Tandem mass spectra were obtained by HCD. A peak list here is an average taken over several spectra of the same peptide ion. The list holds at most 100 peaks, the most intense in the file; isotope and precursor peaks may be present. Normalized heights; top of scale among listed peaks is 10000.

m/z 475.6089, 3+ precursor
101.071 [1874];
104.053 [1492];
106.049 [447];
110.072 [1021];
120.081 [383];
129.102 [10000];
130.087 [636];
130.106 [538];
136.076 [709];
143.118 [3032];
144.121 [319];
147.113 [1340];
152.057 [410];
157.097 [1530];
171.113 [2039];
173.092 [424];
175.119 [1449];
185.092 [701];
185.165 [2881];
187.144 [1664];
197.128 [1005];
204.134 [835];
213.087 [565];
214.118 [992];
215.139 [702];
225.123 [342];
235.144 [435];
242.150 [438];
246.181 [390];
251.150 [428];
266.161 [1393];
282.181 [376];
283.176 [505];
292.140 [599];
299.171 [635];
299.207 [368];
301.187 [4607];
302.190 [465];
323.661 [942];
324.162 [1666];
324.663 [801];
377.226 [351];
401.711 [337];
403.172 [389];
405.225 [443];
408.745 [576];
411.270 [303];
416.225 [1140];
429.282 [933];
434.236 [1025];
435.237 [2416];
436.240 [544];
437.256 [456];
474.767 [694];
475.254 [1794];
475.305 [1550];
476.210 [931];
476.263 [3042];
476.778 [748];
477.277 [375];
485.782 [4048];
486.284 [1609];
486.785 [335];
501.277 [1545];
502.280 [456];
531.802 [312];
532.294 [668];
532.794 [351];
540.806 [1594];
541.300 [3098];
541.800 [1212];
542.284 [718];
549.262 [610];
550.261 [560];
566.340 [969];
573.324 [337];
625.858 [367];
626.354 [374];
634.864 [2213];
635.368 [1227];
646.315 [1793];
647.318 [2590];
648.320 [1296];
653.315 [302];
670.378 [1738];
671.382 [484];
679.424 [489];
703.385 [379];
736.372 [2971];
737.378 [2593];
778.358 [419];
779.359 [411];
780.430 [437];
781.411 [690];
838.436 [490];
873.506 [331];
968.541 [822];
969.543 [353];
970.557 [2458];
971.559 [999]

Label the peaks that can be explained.
147.113: y1 | 204.134: y2 | 301.187: y3 | 429.282: y4 | 566.340: y5 | 679.424: y6 | 408.745: y7^2 | 873.506: y8 | 437.256: y8^2 | 970.557: y9 | 485.782: y9^2 | 634.864: y12^2 | 157.097: b1 | 214.118: b2 | 130.087: y1-NH3 | 283.176: y3-H2O | 411.270: y4-H2O | 541.300: y10-NH3^2 | 626.354: y12-NH3^2 | 129.102: a1 | 299.207: a3 | 143.118: int(GI-CO) | 171.113: int(GI) | 242.150: int(IQ) | 251.150: int(HI) | 266.161: int(HK) | 292.140: int(PGH) | 299.171: int(GIQ) | 405.225: int(PGHI) | 542.284: int(PGHIH) | 670.378: int(PGHIHK) | 101.071: Imm-Q | 110.072: Imm-H | 130.106: a1 13C | 144.121: int(GI-CO) 13C | 302.190: y3 13C | 486.284: y9^2 13C | 486.785: y9^2 13C2 | 541.800: y10-NH3^2 13C | 635.368: y12^2 13C | 671.382: int(PGHIHK) 13C | 971.559: y9 13C

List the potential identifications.
1. (carb)-IGIQPGHIHKPGK - secure, 99%

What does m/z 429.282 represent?
m/z 429.282 is assigned as y4, that is, the last 4 residues (KPGK), charge 1+.

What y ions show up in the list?
y1, y2, y3, y4, y5, y6, y7, y8, y9 and y12.

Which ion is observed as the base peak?
The m/z 129.102 peak is a1, meaning the first residue (I), charge 1+, minus CO.

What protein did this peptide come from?
Succinate--CoA ligase [ADP-forming] subunit alpha (sucD, P0AGE9), residues 135 to 147.